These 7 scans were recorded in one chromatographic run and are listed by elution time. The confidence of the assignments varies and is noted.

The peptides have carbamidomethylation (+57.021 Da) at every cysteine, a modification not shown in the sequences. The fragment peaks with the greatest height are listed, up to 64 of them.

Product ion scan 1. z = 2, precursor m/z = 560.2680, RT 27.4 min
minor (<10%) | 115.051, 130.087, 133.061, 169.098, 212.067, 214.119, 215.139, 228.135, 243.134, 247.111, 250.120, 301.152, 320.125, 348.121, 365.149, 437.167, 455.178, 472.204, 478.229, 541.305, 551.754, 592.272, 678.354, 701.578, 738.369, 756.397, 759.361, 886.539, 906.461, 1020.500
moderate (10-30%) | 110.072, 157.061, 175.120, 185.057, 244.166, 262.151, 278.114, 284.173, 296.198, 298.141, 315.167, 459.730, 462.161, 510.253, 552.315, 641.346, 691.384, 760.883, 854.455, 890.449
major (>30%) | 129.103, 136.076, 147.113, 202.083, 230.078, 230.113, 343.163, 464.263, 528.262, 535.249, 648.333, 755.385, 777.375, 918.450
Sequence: DNLELGSESR
Match confidence: 99%
Cleavages seen: 7 of 9; Order not fixed by the main ion series: D1-N2, S7-E8
Ions assigned: 175.12 = y1+; 202.08 = a2+; 212.07 = b2-H2O+; 215.14 = internal LE-CO; 228.14 = internal NL; 230.08 = b2+; 243.13 = internal LE; 262.15 = y2+; 315.17 = a3+; 343.16 = b3+; 455.18 = b4-NH3+; 472.20 = b4+; 478.23 = y4+; 535.25 = y5+; 551.75 = precursor-NH3++; 648.33 = y6+; 759.36 = y7-H2O+; 777.38 = y7+
Likely co-fragmented peptide: SNYNLPM[Oxidation]HK (2+, m/z 560.27): 147.11 = y1+; 284.17 = y2+; 365.15 = b3+; 528.26 = y4+; 592.27 = b5+; 641.35 = y5+; 755.39 = y6+; 918.45 = y7+

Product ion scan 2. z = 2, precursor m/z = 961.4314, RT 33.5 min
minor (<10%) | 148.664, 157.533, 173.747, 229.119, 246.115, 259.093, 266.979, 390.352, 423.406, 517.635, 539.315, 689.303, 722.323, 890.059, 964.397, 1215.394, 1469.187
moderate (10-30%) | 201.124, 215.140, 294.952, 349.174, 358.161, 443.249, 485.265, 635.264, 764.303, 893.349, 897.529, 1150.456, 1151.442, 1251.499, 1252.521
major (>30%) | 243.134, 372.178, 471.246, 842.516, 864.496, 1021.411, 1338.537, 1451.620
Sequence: LEEVLSTEGAEEN[Deamidated]GNSDK
Match confidence: 75%
Also possible: LEEVLSTEGAEENGN[Deamidated]SDK (prob. 20%)
Ions assigned, taking the likeliest candidate: 201.12 = internal LS; 215.14 = a2+; 229.12 = internal EV; 243.13 = b2+; 259.09 = internal EE; 349.17 = y3+; 358.16 = internal EEV; 372.18 = b3+; 443.25 = a4+; 471.25 = b4+; 635.26 = y6+; 764.30 = y7+; 893.35 = y8+; 964.40 = y9+; 1021.41 = y10+; 1150.46 = y11+; 1251.50 = y12+; 1338.54 = y13+; 1451.62 = y14+

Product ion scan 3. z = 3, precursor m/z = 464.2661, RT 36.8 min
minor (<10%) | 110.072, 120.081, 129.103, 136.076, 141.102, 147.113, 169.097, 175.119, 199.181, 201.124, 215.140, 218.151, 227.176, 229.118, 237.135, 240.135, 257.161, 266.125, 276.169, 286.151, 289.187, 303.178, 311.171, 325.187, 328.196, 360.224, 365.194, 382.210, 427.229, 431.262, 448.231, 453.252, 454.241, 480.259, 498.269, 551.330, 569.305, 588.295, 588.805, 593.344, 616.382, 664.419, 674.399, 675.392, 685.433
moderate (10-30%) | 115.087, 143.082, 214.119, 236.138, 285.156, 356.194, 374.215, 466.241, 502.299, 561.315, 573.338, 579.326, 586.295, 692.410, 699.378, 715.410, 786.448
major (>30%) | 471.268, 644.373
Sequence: VHQTLILDPAQR
Match confidence: 99%
Cleavages seen: 10 of 11; Order not fixed by the main ion series: V1-H2
Ions assigned: 110.07 = immonium H; 141.10 = internal PA-CO; 169.10 = internal PA; 175.12 = y1+; 199.18 = internal LI-CO; 201.12 = internal LD-CO; 215.14 = internal TL; 227.18 = internal LI; 229.12 = internal LD; 236.14 = y4++; 237.14 = b2+; 266.13 = internal HQ; 286.15 = y2-NH3+; 303.18 = y2+; 365.19 = b3+; 374.22 = y3+; 448.23 = b4-H2O+; 454.24 = y4-NH3+; 466.24 = b4+; 471.27 = y4+; 480.26 = internal HQTL; 551.33 = a5+; 561.32 = b5-H2O+; 579.33 = b5+; 586.30 = y5+; 664.42 = a6+; 674.40 = b6-H2O+; 692.41 = b6+; 699.38 = y6+

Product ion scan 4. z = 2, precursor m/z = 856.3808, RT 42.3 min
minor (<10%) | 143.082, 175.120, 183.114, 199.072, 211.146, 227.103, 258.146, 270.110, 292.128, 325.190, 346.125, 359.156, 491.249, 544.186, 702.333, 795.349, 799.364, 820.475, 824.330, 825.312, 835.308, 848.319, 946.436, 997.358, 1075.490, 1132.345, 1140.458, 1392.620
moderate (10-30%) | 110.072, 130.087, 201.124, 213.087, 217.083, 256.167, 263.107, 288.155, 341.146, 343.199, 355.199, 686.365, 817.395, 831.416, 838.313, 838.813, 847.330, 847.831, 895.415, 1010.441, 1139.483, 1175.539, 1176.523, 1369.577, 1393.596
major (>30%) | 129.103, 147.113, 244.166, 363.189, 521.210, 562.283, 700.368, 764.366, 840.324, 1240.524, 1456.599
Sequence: AAISETEDMPM[Oxidation]FEPK
Match confidence: 99%
Cleavages seen: 10 of 14; Order not fixed by the main ion series: P10-E13
Ions assigned: 129.10 = y1-H2O+; 130.09 = y1-NH3+; 143.08 = b2+; 147.11 = y1+; 244.17 = y2+; 256.17 = b3+; 325.19 = b4-H2O+; 343.20 = b4+; 346.13 = internal TED; 355.20 = y3-H2O+; 521.21 = internal PM[Oxidation]FE; 700.37 = y6-CH4SO+; 702.33 = b7+; 764.37 = y6+; 895.42 = y7+; 946.44 = y8-CH4SO+; 1010.44 = y8+; 1139.48 = y9+; 1176.52 = y10-CH4SO+; 1240.52 = y10+; 1369.58 = y11+; 1456.60 = y12+

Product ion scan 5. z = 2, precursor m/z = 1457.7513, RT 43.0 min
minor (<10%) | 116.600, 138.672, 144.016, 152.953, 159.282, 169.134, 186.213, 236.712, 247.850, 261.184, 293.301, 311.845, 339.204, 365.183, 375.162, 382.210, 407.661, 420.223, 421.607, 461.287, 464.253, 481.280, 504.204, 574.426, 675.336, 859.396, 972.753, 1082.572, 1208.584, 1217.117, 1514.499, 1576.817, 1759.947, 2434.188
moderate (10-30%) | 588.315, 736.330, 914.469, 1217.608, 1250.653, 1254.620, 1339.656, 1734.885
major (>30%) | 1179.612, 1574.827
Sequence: IGNPVPYNEGLGQPQVAPPAPAASPAASSR via the M+1 peak
Match confidence: 90%
Cleavages seen: 10 of 29; Order not fixed by the main ion series: I1-P4, P6-Q13, P14-V16, P19-A20, P21-A23, P25-A26, A27-R30
Ions assigned: 365.18 = b4-NH3+; 382.21 = b4+; 420.22 = y4+; 464.25 = b5-NH3+; 481.28 = b5+; 588.32 = y6+; 675.34 = y7+; 914.47 = y10+; 1082.57 = y12+; 1179.61 = y13+; 1208.58 = y25-NH3++; 1217.12 = y25++; 1250.65 = y14+; 1339.66 = b13+; 1574.83 = y17+; 1734.89 = b17+

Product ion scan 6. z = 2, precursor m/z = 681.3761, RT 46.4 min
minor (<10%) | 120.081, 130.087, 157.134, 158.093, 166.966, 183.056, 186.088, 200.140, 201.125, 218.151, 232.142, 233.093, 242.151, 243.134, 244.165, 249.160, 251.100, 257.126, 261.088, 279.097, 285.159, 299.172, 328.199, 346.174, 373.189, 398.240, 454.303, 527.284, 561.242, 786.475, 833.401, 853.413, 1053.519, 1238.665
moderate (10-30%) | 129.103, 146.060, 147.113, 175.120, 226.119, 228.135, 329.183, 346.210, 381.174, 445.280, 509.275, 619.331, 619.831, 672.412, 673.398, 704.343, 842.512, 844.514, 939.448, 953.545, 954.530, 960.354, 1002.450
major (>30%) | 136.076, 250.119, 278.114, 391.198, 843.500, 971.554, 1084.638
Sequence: NYIQGIN[Deamidated]LVQAK
Match confidence: 98%
Cleavages seen: 9 of 11; Order not fixed by the main ion series: N1-Y2, N7-L8
Ions assigned: 129.10 = y1-H2O+; 130.09 = y1-NH3+; 136.08 = immonium Y; 147.11 = y1+; 158.09 = internal QG-CO; 186.09 = internal QG; 200.14 = y2-H2O+; 201.13 = y2-NH3+; 218.15 = y2+; 228.14 = internal VQ; 242.15 = internal IQ; 250.12 = a2+; 261.09 = b2-NH3+; 278.11 = b2+; 299.17 = internal IQG; 328.20 = y3-H2O+; 329.18 = y3-NH3+; 346.21 = y3+; 373.19 = b3-H2O+; 391.20 = b3+; 445.28 = y4+; 673.40 = y6+; 786.48 = y7+; 843.50 = y8+; 954.53 = y9-NH3+; 971.55 = y9+; 1084.64 = y10+

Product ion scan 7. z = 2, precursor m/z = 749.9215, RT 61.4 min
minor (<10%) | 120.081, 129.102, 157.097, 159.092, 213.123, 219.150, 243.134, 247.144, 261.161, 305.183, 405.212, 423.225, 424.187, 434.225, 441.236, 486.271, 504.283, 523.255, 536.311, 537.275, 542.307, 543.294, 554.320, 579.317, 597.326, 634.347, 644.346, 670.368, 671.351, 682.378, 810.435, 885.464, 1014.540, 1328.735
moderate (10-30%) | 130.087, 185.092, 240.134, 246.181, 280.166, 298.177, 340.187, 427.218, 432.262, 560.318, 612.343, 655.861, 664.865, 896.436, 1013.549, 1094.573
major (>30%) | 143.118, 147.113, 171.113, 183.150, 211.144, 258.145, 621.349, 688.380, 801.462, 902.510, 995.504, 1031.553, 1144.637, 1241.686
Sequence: GLSPLETLQQWVK
Match confidence: 99%
Cleavages seen: 11 of 12; Order not fixed by the main ion series: G1-L2
Ions assigned: 129.10 = y1-H2O+; 130.09 = y1-NH3+; 143.12 = a2+; 147.11 = y1+; 157.10 = internal SP-CO; 159.09 = immonium W; 171.11 = b2+; 183.15 = internal PL-CO; 185.09 = internal SP; 211.14 = internal PL; 240.13 = b3-H2O+; 243.13 = internal LE; 246.18 = y2+; 258.15 = b3+; 280.17 = internal LSP-H2O; 298.18 = internal LSP; 340.19 = internal PLE; 427.22 = internal SPLE; 432.26 = y3+; 441.24 = internal PLET; 542.31 = y4-H2O+; 543.29 = y4-NH3+; 554.32 = internal PLETL; 560.32 = y4+; 579.32 = b6-H2O+; 597.33 = b6+; 612.34 = y10-H2O++; 621.35 = y10++; 655.86 = y11-H2O++; 664.87 = y11++; 671.35 = y5-NH3+; 682.38 = internal PLETLQ; 688.38 = y5+; 801.46 = y6+; 902.51 = y7+; 1013.55 = y8-H2O+; 1031.55 = y8+; 1144.64 = y9+; 1241.69 = y10+

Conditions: Sample organism: Homo sapiens. Cleavage enzyme: trypsin. Fragmentation was done with HCD.